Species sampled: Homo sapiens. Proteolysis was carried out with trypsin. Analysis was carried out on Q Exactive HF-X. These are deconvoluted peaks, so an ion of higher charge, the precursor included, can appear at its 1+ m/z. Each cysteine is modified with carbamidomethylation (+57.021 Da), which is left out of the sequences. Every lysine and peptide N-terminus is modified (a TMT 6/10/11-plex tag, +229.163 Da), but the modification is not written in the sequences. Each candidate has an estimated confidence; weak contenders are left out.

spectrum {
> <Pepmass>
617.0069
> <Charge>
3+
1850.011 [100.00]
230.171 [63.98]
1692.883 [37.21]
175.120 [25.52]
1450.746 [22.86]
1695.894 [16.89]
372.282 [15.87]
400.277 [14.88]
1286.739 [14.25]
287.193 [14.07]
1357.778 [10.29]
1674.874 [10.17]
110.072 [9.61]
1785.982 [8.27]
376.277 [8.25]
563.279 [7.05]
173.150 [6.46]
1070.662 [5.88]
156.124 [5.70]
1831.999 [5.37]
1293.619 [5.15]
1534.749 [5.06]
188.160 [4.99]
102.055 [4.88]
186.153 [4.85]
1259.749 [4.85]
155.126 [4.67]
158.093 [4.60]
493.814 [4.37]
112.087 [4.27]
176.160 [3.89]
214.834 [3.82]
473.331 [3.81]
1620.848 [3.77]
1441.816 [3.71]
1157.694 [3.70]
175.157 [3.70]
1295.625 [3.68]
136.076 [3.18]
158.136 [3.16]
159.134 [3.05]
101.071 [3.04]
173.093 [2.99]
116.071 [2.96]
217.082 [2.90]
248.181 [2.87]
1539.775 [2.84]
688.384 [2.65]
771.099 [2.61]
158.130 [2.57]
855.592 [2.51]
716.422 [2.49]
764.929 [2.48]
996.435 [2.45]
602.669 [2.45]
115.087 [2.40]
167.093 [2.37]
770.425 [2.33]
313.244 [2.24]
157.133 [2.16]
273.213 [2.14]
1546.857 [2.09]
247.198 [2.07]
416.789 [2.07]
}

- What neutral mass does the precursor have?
  Multiplying (m/z − 1.00728) by 3 gives a neutral mass of 1847.999 Da.

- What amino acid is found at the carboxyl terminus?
  Arginine (R)

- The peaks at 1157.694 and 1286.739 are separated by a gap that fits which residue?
  The difference is 129.045, which corresponds to glutamate (E), residue mass 129.043.

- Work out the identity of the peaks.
  175.120 y1; 563.279 y5; 287.193 b1; 400.277 b2; 1070.662 b6; 1157.694 b7; 1286.739 b8; 1357.778 b9; 158.093 y1-17; 372.282 a2; 102.055 imm E; 112.087 imm R-17; 230.171 tag ion

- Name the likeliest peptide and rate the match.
  GIPKSESEATSER
Conf.: very strong, 99%

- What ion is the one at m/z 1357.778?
  The signal at m/z 1357.778 is annotated b9: the first 9 residues (GIPKSESEA), charge 1+.

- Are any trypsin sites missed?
  1 missed: after K4.

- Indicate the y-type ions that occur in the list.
  y1 and y5.

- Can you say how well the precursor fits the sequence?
  With a calculated m/z of 617.0071, the error comes to -0.3 ppm.